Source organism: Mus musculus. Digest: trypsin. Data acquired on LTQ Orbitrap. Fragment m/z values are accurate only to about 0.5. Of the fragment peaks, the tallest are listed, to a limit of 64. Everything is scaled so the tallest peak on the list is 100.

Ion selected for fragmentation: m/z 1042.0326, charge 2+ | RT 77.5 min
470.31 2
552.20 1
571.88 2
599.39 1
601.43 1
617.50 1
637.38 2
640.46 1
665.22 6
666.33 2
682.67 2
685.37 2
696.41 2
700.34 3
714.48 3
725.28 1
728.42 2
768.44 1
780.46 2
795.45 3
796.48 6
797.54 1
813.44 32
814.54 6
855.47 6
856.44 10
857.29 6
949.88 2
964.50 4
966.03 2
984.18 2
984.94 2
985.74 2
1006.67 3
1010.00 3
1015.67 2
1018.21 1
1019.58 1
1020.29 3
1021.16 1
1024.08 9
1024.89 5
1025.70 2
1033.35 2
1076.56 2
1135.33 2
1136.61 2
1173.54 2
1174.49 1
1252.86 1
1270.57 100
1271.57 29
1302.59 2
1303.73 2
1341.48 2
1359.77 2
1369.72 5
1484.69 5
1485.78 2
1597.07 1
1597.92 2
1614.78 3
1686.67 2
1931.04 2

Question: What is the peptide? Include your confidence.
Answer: IMQLLDVPPGEESGGYMIK(+6)
Confidence: 99%
Could also be: n/a

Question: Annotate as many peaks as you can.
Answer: 1270.57: y12 | 813.44: b7 | 1271.57: y12 iso1 | 856.44: y16 2+ | 814.54: b7 iso1 | 796.48: b7-NH3 | 1369.72: y13 | 1484.69: y14 | 714.48: b6 | 795.45: b7-H2O | 1485.78: y14 iso1 | 685.37: y13 2+ | 985.74: y18 2+ | 1173.54: y11 | 696.41: b6-H2O | 1174.49: y11 iso1 | 797.54: b7-NH3 iso1

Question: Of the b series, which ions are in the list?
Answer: b6 and b7.

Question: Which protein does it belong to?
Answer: Phenylalanine--tRNA ligase beta subunit (Farsb, Q9WUA2), residues 518 to 536.